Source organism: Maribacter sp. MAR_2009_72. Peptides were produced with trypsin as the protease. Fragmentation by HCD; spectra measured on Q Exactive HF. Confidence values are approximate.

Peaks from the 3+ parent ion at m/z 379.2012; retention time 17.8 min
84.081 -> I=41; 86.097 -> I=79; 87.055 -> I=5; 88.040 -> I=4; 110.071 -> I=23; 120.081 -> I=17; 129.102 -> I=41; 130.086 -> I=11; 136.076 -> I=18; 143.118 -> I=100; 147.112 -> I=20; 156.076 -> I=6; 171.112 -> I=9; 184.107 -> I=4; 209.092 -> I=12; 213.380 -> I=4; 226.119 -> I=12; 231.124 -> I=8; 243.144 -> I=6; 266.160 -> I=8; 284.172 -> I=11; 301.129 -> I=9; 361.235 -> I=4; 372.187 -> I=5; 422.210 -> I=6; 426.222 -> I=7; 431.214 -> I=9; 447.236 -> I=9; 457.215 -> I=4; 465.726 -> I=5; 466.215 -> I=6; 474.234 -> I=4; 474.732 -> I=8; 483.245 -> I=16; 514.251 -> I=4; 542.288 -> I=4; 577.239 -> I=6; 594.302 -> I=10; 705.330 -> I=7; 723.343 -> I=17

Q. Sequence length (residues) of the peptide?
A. Number of residues: 9.

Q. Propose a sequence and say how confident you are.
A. GLNKEFYHK (99%)

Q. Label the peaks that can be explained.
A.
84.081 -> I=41 [immonium K-17]; 86.097 -> I=79 [immonium L/I]; 87.055 -> I=5 [immonium N]; 88.040 -> I=4 [?]; 110.071 -> I=23 [immonium H]; 120.081 -> I=17 [immonium F]; 129.102 -> I=41 [y1-18]; 130.086 -> I=11 [y1-17]; 136.076 -> I=18 [immonium Y]; 143.118 -> I=100 [a2]; 147.112 -> I=20 [y1]; 156.076 -> I=6 [?]; 171.112 -> I=9 [b2]; 184.107 -> I=4 [?]; 209.092 -> I=12 [?]; 213.380 -> I=4 [?]; 226.119 -> I=12 [?]; 231.124 -> I=8 [?]; 243.144 -> I=6 [int. NK]; 266.160 -> I=8 [y2-18]; 284.172 -> I=11 [y2]; 301.129 -> I=9 [int. YH]; 361.235 -> I=4 [?]; 372.187 -> I=5 [int. NKE]; 422.210 -> I=6 [?]; 426.222 -> I=7 [y6^2]; 431.214 -> I=9 [?]; 447.236 -> I=9 [y3]; 457.215 -> I=4 [?]; 465.726 -> I=5 [?]; 466.215 -> I=6 [?]; 474.234 -> I=4 [y7-18^2]; 474.732 -> I=8 [y7-17^2]; 483.245 -> I=16 [y7^2]; 514.251 -> I=4 [?]; 542.288 -> I=4 [b5]; 577.239 -> I=6 [int. EFYH]; 594.302 -> I=10 [y4]; 705.330 -> I=7 [y5-18]; 723.343 -> I=17 [y5]

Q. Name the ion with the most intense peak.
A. The identity of the m/z 143.118 peak is a2: the first 2 residues (GL), charge 1+, minus CO.

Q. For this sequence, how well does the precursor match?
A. Calculated m/z 379.2013 implies an error of -0.4 ppm.

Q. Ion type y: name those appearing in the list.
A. y1, y2, y3, y4, y5, y6 and y7.